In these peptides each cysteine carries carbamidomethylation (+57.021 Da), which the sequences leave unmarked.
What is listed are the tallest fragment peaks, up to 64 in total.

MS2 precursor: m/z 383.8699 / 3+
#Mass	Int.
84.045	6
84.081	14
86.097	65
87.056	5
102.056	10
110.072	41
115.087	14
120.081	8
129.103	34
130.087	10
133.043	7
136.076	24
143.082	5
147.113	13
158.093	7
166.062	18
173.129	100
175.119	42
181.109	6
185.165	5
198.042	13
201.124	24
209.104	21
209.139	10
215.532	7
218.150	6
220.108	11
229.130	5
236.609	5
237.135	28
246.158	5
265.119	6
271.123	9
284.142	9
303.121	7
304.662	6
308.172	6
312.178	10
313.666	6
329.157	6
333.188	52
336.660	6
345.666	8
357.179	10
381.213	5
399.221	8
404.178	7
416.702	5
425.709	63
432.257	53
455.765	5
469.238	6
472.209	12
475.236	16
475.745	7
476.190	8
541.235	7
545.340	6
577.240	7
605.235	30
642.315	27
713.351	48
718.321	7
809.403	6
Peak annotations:
| m/z | ion |
|---|---|
| 175.119 | y1 +R |
| 312.178 | y2 +H |
| 472.209 | y3 +C |
| 236.609 | y3(2+) |
| 642.315 | y5 +GL |
| 713.351 | y6 +A |
| 357.179 | y6(2+) |
| 425.709 | y7(2+) +H |
| 284.142 | y7(3+) |
| 201.124 | b2 +SL |
| 158.093 | y1-NH3 |
| 173.129 | a2 |
| 181.109 | HA-CO internal |
| 209.104 | HA internal |
| 209.139 | VH-CO internal |
| 237.135 | VH internal |
| 308.172 | VHA internal |
| 86.097 | Imm-L/I |
| 110.072 | Imm-H |
| 133.043 | Imm-C(cam) |
Possible identities:
1) SLVHAGLCHR, probability 99%
PTMs: only the fixed ones; Chemical formula: C48H80N18O13S; Theoretical neutral mass: 1148.5873 Da; Precursor mass error: +0.5 ppm; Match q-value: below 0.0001; Neutral mass: 1148.588 Da; Order taken from the database: S1-L2, G6-L7
Likely also present: GRDM[Oxidation]ELVSAR (3+, m/z 383.86): y2 246.158, b3 329.157, y3 333.188, y4 432.257, b4 476.190, y5 545.340, b5 605.235, b6 718.321

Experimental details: The origin of the sample is Ectocarpus siliculosus. The proteins underwent trypsin digestion. Acquired on Q Exactive HF-X with HCD.